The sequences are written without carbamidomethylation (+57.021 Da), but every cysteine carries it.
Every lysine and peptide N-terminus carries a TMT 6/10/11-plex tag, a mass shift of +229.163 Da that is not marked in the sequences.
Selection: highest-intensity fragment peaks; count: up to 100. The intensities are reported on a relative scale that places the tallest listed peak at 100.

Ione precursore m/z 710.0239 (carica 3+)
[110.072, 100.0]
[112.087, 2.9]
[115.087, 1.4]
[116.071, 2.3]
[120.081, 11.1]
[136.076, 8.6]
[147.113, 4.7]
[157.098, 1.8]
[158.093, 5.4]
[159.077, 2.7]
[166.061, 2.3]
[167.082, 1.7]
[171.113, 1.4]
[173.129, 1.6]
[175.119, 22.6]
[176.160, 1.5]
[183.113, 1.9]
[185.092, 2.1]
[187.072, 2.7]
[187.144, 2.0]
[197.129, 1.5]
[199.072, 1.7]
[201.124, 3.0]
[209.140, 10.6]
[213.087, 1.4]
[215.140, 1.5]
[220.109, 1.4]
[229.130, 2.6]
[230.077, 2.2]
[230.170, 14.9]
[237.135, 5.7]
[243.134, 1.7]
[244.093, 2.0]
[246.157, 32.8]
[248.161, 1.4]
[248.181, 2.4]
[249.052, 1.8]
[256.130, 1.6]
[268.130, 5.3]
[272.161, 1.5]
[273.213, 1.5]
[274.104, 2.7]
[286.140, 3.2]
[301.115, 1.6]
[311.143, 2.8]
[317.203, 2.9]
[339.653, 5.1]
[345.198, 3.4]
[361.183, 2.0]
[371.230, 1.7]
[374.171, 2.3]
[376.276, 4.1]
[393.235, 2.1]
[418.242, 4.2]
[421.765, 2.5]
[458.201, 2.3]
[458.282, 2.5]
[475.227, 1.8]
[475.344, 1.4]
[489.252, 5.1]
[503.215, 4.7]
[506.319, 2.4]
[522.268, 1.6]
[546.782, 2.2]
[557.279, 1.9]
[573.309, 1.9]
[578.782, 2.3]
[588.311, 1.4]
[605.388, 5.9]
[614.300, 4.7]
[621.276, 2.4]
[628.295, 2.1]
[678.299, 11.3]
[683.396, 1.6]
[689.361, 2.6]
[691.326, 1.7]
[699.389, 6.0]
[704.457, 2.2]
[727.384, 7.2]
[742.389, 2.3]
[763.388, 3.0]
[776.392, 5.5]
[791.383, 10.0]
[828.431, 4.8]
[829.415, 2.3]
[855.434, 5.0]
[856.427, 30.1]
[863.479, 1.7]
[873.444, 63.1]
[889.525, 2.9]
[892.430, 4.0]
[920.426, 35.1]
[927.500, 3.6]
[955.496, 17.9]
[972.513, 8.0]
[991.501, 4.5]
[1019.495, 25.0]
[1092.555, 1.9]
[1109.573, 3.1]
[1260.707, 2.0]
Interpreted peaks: {"y1": 175.119, "y2": 246.157, "y3": 361.183, "y4": 475.227, "y5": 588.311, "y6": 689.361, "y7": 776.392, "y8": 873.444, "y9": 972.513, "y10": 1109.573, "y16^2": 892.430, "b1": 345.198, "b3": 621.276, "b4": 678.299, "b5": 791.383, "b6": 920.426, "b7": 1019.495, "b8^2": 578.782, "y1-17": 158.093, "y2-17": 229.130, "y4-17": 458.201, "y8-18": 855.434, "y10-17": 1092.555, "y10-17^2": 546.782, "b3-64": 557.279, "b4-64": 614.300, "b5-64": 727.384, "b6-64": 856.427, "b7-64": 955.496, "a1": 317.203, "a5": 763.388, "a7": 991.501, "PS-28 internal": 157.098, "EG-28 internal": 159.077, "PS-18 internal": 167.082, "GL internal": 171.113, "PS internal": 185.092, "EG internal": 187.072, "TI-28 internal": 187.144, "VP internal": 197.129, "VH-28 internal": 209.140, "TI internal": 215.140, "ND internal": 230.077, "VH internal": 237.135, "LE internal": 243.134, "PST-18 internal": 268.130, "PST internal": 286.140, "NDA internal": 301.115, "PSTIND internal": 628.295, "H immonium": 110.072, "R-17 immonium": 112.087, "intact tag": 230.170}
Leading candidate: DM[+15.9949]EGLEVHVPSTINDAR (99%)
Chemical formula: C86[13C]4H147N24[15N]O32S
Mass error: +1.4 ppm
Explained intensity: 78%
Bonds covered: 15 of 16
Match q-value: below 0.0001
Protein match: Adrenodoxin-like protein 2, mitochondrial (Fdx2, Q8SZA8)
Stretches of unproven order: M2-E3

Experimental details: Material from Drosophila melanogaster was analysed. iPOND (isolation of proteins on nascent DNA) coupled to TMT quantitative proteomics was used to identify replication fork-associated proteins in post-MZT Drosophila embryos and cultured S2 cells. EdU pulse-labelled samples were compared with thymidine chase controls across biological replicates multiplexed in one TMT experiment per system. Conditions of this sample: extract: iPOND streptavidin pull-down of EdU-labelled nascent chromatin; multiplexed conditions: EdU pulse and thymidine chase replicates. The protease used was trypsin. Fragmentation technique: HCD.